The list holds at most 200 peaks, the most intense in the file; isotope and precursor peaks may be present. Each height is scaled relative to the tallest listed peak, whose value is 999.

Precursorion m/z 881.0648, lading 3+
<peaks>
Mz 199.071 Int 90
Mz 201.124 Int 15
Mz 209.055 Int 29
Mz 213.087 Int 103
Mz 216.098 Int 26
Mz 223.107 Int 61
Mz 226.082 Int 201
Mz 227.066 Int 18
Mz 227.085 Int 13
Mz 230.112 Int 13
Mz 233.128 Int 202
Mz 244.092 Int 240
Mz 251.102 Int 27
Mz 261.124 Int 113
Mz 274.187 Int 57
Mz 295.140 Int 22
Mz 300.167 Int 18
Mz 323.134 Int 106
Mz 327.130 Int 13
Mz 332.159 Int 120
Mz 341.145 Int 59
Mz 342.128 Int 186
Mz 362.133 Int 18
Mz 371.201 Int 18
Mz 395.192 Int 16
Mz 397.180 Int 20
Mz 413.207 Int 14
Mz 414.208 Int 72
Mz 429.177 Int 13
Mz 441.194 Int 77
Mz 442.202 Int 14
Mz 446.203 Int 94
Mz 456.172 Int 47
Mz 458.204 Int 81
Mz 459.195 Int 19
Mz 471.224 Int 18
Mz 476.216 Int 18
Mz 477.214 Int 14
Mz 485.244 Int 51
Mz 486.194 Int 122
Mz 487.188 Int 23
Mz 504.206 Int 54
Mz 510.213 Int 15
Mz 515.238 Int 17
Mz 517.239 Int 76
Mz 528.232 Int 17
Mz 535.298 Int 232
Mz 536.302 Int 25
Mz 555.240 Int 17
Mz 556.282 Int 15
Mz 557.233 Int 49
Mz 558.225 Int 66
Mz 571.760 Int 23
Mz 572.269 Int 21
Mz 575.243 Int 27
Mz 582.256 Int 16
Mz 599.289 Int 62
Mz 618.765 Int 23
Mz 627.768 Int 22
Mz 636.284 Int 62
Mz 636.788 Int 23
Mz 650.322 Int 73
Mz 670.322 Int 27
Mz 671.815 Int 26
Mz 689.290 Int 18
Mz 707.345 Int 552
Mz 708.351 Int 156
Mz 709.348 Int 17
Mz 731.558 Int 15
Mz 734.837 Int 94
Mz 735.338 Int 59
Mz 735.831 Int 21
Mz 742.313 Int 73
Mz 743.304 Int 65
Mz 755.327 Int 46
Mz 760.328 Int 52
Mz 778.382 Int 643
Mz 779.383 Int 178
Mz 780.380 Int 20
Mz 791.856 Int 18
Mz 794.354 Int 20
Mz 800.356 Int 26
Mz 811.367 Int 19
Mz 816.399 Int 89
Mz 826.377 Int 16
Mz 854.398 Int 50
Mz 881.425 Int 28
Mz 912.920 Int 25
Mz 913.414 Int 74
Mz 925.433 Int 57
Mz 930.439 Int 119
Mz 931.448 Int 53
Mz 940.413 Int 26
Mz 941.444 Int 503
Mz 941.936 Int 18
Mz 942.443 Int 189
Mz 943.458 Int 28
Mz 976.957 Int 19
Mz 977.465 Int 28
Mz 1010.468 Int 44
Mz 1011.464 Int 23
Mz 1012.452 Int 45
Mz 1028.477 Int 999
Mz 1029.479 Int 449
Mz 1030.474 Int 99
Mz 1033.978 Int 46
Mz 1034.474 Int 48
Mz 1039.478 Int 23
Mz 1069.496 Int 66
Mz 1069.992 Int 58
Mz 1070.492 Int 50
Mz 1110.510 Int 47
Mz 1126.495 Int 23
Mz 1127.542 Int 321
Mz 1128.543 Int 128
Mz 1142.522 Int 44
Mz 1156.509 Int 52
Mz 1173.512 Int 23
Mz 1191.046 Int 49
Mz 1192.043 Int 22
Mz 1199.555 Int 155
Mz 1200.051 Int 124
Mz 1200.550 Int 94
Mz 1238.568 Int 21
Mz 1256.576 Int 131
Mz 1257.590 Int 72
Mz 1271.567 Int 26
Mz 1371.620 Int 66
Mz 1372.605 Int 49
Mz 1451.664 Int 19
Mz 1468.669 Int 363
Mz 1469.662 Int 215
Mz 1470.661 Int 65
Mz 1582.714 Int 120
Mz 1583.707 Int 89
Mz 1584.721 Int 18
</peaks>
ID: ENPYANAGK(+114.04)NPDEVSYAGDNFVR
How sure: confident
Alternatives: none
Mods: a diglycine remnant of ubiquitin on K9; Calculated mass: 2640.1841 Da; Matched intensity: 85%; Bond coverage: 19 of 22; Organism: Mus musculus; Precursor neutral mass: 2640.173 Da; Residues whose order the peaks leave open: E1-N2, N20-F21, V22-R23
Labelled peaks:
- int(PD), 213.087
- a(2), 216.098
- int(SY-CO), 223.107
- b(2)-H2O, 226.082
- b(2)-NH3, 227.066
- b(2)-H2O 13C, 227.085
- int(PY-CO), 233.128
- b(2), 244.092
- int(SY), 251.102
- int(PY), 261.124
- y(2), 274.187
- int(GK(+114.04)), 300.167
- b(3)-H2O, 323.134
- int(NPD), 327.130
- int(PYA), 332.159
- b(3), 341.145
- int(PDE), 342.128
- int(AGK(+114.04)), 371.201
- int(GK(+114.04)N), 414.208
- int(PDEV), 441.194
- int(PDEV) 13C, 442.202
- int(NPYA), 446.203
- int(NPDE), 456.172
- y(8)(2+), 471.224
- a(4), 476.216
- int(NAGK(+114.04)), 485.244
- b(4)-H2O, 486.194
- b(4)-NH3, 487.188
- b(4), 504.206
- int(PYANA), 517.239
- int(PDEVS), 528.232
- y(4), 535.298
- y(4) 13C, 536.302
- b(5)-H2O, 557.233
- b(5)-NH3, 558.225
- b(5), 575.243
- y(5), 650.322
- b(6), 689.290
- y(6), 707.345
- y(6) 13C, 708.351
- y(6) 13C2, 709.348
- y(13)(2+), 734.837
- y(13)(2+) 13C, 735.338
- b(7)-H2O, 742.313
- b(7)-NH3, 743.304
- b(7), 760.328
- y(7), 778.382
- y(7) 13C, 779.383
- y(7) 13C2, 780.380
- y(14)(2+), 791.856
- y(15)(2+), 912.920
- y(8), 941.444
- y(8) 13C, 942.443
- y(17)(2+), 976.957
- y(17)(2+) 13C, 977.465
- y(9)-H2O, 1010.468
- y(9)-H2O 13C, 1011.464
- y(9), 1028.477
- y(9) 13C, 1029.479
- y(9) 13C2, 1030.474
- y(18)(2+), 1033.978
- y(18)(2+) 13C, 1034.474
- y(19)(2+), 1069.496
- y(19)(2+) 13C, 1069.992
- y(19)(2+) 13C2, 1070.492
- y(10)-NH3, 1110.510
- y(10), 1127.542
- y(10) 13C, 1128.543
- y(20)-NH3(2+), 1142.522
- b(10)-NH3, 1156.509
- b(10), 1173.512
- y(21)-NH3(2+), 1191.046
- y(21)(2+), 1199.555
- y(21)(2+) 13C, 1200.051
- y(21)(2+) 13C2, 1200.550
- y(11)-H2O, 1238.568
- y(11), 1256.576
- y(11) 13C, 1257.590
- y(12), 1371.620
- y(13), 1468.669
- y(13) 13C, 1469.662
- y(13) 13C2, 1470.661
- y(14), 1582.714
- y(14) 13C, 1583.707
- y(14) 13C2, 1584.721

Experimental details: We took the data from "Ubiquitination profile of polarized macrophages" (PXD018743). The sample material stems from Mus musculus. Sample details: material: macrophages; treatment: interleukin-4; extract: K-ε-GG ubiquitin remnant peptide enrichment. Proteins were cut into peptides with trypsin. MS instrument: Q Exactive | fragmentation: HCD.